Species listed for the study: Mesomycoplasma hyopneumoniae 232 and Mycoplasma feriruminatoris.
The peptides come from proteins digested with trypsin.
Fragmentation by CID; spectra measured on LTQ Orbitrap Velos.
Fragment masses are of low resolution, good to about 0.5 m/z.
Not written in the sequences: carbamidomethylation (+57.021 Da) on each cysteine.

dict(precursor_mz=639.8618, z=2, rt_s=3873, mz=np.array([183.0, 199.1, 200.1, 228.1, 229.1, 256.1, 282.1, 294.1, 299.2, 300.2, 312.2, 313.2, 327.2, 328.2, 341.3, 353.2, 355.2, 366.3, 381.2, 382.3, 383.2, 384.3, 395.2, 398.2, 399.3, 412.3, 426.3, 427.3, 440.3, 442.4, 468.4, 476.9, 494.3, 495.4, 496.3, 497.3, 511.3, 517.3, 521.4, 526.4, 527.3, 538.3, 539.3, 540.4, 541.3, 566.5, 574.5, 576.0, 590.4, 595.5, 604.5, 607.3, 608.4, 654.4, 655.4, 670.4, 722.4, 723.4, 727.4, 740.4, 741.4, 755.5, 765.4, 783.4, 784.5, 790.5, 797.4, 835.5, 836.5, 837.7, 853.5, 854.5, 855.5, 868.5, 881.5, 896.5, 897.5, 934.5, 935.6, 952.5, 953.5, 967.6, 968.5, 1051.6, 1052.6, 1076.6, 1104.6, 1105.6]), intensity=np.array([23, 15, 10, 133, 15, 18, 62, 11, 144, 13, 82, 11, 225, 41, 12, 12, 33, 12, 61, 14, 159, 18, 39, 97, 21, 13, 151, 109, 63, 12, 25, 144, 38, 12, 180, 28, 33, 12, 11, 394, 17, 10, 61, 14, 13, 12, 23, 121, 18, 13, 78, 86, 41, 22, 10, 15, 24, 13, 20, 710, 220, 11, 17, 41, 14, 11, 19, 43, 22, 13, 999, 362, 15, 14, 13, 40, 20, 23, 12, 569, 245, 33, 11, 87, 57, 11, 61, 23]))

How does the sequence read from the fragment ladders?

The precursor at m/z 639.8618 with charge 2+ has a neutral mass of 1277.709 Da.

y series | from C-terminus | start H2O + H+ (19.018):
y2 312.2: +293.2 = possibly H + R
y3 383.2: +71.0 = A
y4 496.3: +113.1 = L/I
y6 740.4: +244.1 = possibly D + E, or F + P, or L/I + M, or M(+15.99) + P
y7 853.5: +113.1 = L/I
y8 952.5: +99.0 = V
y9 1051.6: +99.1 = V
Subtracting the last y ion from MH+: 227.1 = possibly A + R, or K/Q + V, or L/I + N

For the b series, read from the N-terminus and start from a proton (1.007):
b 228.1: +227.1 = possibly A + R, or K/Q + V, or L/I + N
b 327.2: +99.1 = V
b 426.3: +99.1 = V
b 539.3: +113.0 = L/I
b 654.4: +115.1 = D
b 783.4: +129.0 = E
b 896.5: +113.1 = L/I
b 967.6: +71.1 = A
b 1104.6: +137.0 = H
Gap between the last b ion and the whole peptide (MH+, less water): 156.1 = R

These steps get as far as (227.1 Da)VVLDELAHR, leaving the gaps open. I and L are not distinguished.

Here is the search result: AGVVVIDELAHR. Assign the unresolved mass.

- AGV: calculated 227.127, observed 227.1
The peptide's calculated mass is 1277.709 Da.

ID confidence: confident
Fragment ions: 228.1 = b3; 299.2 = a4; 312.2 = y2; 327.2 = b4; 383.2 = y3; 384.3 = y3 isotope; 398.2 = a5; 426.3 = b5; 476.9 = y8++; 496.3 = y4; 497.3 = y4 isotope; 511.3 = a6; 526.4 = y9++; 539.3 = b6; 540.4 = b6 isotope; 576.0 = y10++; 604.5 = y11++; 607.3 = y5-H2O; 654.4 = b7; 655.4 = b7 isotope; 722.4 = y6-H2O; 740.4 = y6; 741.4 = y6 isotope; 783.4 = b8; 784.5 = b8 isotope; 835.5 = y7-H2O; 853.5 = y7; 854.5 = y7 isotope; 896.5 = b9; 897.5 = b9 isotope; 934.5 = y8-H2O; 952.5 = y8; 953.5 = y8 isotope; 967.6 = b10; 968.5 = b10 isotope; 1051.6 = y9; 1052.6 = y9 isotope; 1104.6 = b11; 1105.6 = b11 isotope